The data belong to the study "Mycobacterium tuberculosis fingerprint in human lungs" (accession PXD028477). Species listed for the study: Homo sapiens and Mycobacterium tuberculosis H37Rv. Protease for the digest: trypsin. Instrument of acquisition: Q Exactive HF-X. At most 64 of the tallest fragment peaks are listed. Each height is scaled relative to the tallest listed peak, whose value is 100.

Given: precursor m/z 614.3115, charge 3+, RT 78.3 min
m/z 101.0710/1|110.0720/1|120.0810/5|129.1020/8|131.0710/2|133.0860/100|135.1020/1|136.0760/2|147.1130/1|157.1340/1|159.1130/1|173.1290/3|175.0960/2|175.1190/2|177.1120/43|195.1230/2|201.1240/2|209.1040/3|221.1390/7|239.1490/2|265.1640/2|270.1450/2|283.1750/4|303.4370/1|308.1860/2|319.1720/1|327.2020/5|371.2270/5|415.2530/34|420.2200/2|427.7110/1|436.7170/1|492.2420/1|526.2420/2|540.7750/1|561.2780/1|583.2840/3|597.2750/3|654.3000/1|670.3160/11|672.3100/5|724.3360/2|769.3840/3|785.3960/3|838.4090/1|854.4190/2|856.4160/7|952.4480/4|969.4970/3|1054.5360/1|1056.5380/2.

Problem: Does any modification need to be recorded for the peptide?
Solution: Nope.

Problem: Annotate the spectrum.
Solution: y1 +R = 175.12 | y3 +GS = 319.17 | y4 +T = 420.22 | y5 +Y = 583.28 | y6 +S = 670.32 | y7 +V = 769.38 | y8 +S = 856.42 | y9 +L = 969.50 | y10 +S = 1056.54 | b2 +AH = 209.10 | b6 = 672.31 | b7 +I = 785.40 | b8++ +S = 436.72 | y8-H2O = 838.41 | b5-H2O = 526.24 | b6-H2O = 654.30 | b8-H2O = 854.42 | b8-H2O++ = 427.71 | b10-H2O = 1054.54 | imm Q = 101.07 | imm H = 110.07 | imm F = 120.08 | imm Y = 136.08

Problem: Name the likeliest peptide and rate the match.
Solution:
1. AHTSFQISLSVSYTGSR (prob. 99%)

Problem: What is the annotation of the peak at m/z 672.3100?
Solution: m/z: 672.3100 | Ion: b6 | Description: the first 6 residues (AHTSFQ), charge 1+